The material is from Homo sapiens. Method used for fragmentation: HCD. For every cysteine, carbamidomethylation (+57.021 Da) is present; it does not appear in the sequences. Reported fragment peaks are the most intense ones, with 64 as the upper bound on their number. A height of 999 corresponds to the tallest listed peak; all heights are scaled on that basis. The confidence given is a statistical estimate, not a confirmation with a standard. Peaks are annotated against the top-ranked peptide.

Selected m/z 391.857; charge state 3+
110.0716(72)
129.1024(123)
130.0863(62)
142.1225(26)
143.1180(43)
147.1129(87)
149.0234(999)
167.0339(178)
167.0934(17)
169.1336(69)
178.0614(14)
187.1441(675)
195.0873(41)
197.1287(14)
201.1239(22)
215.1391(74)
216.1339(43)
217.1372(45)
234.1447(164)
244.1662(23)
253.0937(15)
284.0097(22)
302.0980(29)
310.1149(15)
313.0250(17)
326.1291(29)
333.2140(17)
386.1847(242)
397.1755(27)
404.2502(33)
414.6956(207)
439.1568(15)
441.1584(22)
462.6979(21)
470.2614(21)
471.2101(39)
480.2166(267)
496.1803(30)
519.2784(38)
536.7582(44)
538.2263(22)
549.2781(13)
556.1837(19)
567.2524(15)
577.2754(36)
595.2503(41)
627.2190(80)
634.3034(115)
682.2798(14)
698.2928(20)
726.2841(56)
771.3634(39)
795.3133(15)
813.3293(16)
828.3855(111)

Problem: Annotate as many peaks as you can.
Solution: y1 +K at 147.1129, y2 +S at 234.1447, y3 +V at 333.2140, y4 +A at 404.2502, y5 +D at 519.2784, y6 +D at 634.3034, y7 +H at 771.3634, y7²⁺ at 386.1847, y8 +G at 828.3855, y8²⁺ at 414.6956, y9²⁺ +M at 480.2166, y10²⁺ +L at 536.7582, b2 +TL at 215.1391, y1-H2O at 129.1024, y1-NH3 at 130.0863, y2-H2O at 216.1339, y9-H2O²⁺ at 471.2101, b2-H2O at 197.1287, a2 at 187.1441, internal-GH-CO at 167.0934, internal-GH at 195.0873, internal-HD at 253.0937, internal-DDA at 302.0980, internal-GHD at 310.1149, internal-MGH at 326.1291, internal-HDDA at 439.1568, internal-MGHD at 441.1584, immonium H at 110.0716

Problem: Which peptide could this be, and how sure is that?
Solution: TLMGHDDAVSK (confidence 99%)

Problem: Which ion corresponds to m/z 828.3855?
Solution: m/z 828.3855: y8, the last 8 residues (GHDDAVSK), charge 1+.